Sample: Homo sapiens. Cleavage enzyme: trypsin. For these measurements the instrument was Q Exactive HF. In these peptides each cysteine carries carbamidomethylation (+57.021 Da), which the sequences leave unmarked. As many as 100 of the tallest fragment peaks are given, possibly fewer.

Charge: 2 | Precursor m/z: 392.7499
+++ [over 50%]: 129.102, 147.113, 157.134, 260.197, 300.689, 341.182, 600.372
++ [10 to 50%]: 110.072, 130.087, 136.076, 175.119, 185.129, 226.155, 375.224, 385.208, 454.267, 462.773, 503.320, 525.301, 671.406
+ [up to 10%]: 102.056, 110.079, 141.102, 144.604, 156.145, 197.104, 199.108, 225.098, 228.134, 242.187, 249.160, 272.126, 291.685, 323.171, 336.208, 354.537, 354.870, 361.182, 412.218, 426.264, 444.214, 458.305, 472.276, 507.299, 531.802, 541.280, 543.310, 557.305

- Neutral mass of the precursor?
  783.485 Da = 2 × (m/z − 1.00728).

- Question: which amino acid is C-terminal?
  Lysine, written K.

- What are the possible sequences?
  LAPKDIK (secure, 99%)

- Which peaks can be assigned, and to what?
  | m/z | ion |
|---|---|
| 129.102 | y1-18 |
| 157.134 | a2 |
| 341.182 | internal-PKD |
| 600.372 | y5 |
| 260.197 | y2 |
| 300.689 | y5(2+) |
| 147.113 | y1 |
| 226.155 | internal-PK |
| 185.129 | b2 |
| 375.224 | y3 |
| 130.087 | y1-17 |
| 454.267 | internal-PKDI |
| 503.320 | y4 |
| 671.406 | y6 |
| 525.301 | b5 |
| 412.218 | internal-APKD |
| 242.187 | y2-18 |
| 291.685 | y5-18(2+) |
| 336.208 | y6(2+) |

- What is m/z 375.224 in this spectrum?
  The peak at m/z 375.224 is y3: the last 3 residues (DIK), charge 1+.